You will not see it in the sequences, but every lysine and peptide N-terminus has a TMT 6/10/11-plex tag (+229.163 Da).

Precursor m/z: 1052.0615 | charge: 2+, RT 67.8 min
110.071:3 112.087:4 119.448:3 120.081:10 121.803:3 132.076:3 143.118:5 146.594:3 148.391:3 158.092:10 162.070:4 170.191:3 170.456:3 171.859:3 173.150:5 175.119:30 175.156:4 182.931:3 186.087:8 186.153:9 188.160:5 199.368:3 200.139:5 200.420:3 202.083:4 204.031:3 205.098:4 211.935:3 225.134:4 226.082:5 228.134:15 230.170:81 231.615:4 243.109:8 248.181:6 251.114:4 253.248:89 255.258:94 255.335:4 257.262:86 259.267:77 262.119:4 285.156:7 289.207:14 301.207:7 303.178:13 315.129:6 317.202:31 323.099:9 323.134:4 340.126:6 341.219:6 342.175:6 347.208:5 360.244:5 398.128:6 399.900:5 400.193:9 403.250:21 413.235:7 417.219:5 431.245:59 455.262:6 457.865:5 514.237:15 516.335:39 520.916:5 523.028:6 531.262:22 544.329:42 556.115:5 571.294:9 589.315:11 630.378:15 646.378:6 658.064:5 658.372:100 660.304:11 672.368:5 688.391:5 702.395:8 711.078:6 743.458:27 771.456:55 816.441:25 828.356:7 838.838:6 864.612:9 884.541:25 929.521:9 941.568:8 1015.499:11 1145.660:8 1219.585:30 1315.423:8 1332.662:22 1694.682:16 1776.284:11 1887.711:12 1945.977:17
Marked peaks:
y1	175.119
y2	303.178
y3	417.219
y4	531.262
y5	660.304
y9	1015.499
y11	1219.585
y12	1332.662
b1	317.202
b2	431.245
b3	544.329
b4	658.372
b5	771.456
b6	884.541
b7	941.568
b9	1145.660
y1-17	158.092
y3-17	400.193
y4-17	514.237
y7-17	828.356
b2-18	413.235
a1	289.207
a2	403.250
a3	516.335
a4	630.378
a5	743.458
int. NA	186.087
int. NL-28	200.139
int. GF	205.098
int. NL	228.134
int. NQ	243.109
int. GFG	262.119
int. GIN	285.156
int. NAE	315.129
int. LNL	341.219
int. NLN	342.175
int. NLNL	455.262
R-17 immonium	112.087
F immonium	120.081
cleaved tag	230.170
Best match: SNLNLLGFGINAENNQR
P(correct): 0.99
Modified residues: only the fixed ones | Formula: C87[13C]4H148N27[15N]O29 | Monoisotopic mass: 2102.1072 Da | Backbone bonds with an ion: 14 of 16 | Termini: one end was not made by the enzyme | Residues the ladder does not order: I10-A12

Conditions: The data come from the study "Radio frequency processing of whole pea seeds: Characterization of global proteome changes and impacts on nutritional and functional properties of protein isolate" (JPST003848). Sample source (organism): Lathyrus oleraceus subsp. oleraceus. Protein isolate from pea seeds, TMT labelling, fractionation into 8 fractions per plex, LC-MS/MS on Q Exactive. Sample conditions: material: seed protein isolate. Digestion: trypsin. What were the spectra measured on? Q Exactive.